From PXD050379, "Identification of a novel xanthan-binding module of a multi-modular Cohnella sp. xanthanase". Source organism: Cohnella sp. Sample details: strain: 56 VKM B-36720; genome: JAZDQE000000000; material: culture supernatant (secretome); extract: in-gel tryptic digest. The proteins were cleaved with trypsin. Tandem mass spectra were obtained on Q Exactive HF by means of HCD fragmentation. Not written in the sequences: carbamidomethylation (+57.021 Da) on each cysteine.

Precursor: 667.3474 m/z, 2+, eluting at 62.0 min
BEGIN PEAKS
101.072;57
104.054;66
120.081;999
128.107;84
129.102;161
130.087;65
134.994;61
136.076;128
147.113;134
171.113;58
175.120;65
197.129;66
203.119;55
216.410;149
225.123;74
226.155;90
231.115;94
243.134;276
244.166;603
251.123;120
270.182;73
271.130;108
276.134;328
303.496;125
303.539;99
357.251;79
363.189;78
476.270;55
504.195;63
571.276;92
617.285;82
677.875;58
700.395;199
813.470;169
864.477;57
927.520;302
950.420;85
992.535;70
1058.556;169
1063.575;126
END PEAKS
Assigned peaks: 147.113 y(1) +K | 244.166 y(2) +P | 357.251 y(3) +L | 700.395 y(6) +DDL | 813.470 y(7) +L | 927.520 y(8) +N | 1058.556 y(9) +M | 276.134 b(3) +GAF | 129.102 y(1)-H2O | 130.087 y(1)-NH3 | 226.155 y(2)-H2O | 504.195 b(5)-NH3 | 617.285 b(6)-NH3 | 101.072 a(2) | 104.054 imm(M) | 120.081 imm(F)
Best hit: GAFMNLDDLLPK 0.99
PTMs: none
Elemental formula: C60H96N14O18S
Theoretical neutral mass: 1332.6748 Da
Mass error: +4.1 ppm
Explained intensity: 61%
Backbone bonds with an ion: 7 of 11
Protein: ABC transporter substrate-binding protein (KB449_15430, A0ABT6TI00)
Residues whose order the peaks leave open: G1-F3, D7-L9